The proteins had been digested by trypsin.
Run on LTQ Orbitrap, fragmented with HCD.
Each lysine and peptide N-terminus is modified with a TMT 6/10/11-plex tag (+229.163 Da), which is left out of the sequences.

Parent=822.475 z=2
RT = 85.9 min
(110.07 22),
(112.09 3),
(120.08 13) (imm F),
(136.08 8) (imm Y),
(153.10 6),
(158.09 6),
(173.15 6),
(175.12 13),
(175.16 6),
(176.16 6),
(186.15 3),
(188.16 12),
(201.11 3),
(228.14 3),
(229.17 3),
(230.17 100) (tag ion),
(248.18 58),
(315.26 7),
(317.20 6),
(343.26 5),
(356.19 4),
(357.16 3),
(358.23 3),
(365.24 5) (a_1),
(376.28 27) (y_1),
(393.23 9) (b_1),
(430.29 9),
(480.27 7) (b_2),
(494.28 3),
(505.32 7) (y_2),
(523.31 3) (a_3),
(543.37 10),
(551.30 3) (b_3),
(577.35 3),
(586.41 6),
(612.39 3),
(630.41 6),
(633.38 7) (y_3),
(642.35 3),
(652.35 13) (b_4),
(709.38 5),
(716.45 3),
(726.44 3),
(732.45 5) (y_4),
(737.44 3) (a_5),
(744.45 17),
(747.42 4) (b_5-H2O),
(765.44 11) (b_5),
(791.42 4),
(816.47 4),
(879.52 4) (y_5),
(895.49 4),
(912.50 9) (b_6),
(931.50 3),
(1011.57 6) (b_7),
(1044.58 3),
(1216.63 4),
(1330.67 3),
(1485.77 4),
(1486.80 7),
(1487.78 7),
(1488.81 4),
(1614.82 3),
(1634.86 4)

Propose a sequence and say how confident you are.
YSATLFVQEK
Reliability: 99%